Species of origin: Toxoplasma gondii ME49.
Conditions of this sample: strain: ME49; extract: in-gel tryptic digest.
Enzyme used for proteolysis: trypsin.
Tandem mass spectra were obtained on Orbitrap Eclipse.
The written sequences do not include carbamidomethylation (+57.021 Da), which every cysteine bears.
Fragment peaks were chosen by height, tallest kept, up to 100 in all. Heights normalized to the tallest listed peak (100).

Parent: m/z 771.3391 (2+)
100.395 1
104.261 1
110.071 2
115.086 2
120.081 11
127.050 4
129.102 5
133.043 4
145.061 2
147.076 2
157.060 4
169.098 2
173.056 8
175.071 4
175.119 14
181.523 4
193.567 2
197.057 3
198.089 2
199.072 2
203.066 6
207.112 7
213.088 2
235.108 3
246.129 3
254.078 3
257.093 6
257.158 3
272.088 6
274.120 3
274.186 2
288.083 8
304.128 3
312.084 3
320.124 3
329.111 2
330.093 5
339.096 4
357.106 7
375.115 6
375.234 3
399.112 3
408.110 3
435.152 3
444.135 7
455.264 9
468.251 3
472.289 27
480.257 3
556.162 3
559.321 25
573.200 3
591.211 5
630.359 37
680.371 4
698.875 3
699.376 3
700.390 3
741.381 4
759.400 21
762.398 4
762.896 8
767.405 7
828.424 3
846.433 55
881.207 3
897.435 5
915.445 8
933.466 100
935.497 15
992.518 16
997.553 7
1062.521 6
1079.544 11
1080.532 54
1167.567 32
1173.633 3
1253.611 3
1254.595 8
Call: GDDSSFSSEASPTVR (confident, 99%)
Elemental formula: C62H96N18O28
Calculated monoisotopic mass: 1540.6641 Da
Mass error: -0.3 ppm
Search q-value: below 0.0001
Protein's organism: Toxoplasma gondii
Explained peaks:
y9: 933.466
y8: 846.433
y10: 1080.532
y6: 630.359
y11: 1167.567
y4: 472.289
y5: 559.321
y7: 759.400
y1: 175.119
F immonium: 120.081
y4-NH3: 455.264
y12: 1254.595
b2: 173.056
b3: 288.083
b4-H2O: 357.106
b5-H2O: 444.135
internal SF-CO: 207.112
internal DS: 203.066
b4: 375.115
y10-H2O: 1062.521
b6-H2O: 591.211
internal SS-H2O: 157.060
internal SS: 175.071
internal SF: 235.108
y2-NH3: 257.158
y3: 375.234
y8-H2O: 828.424
y2: 274.186
internal SS-CO: 147.076
a2: 145.061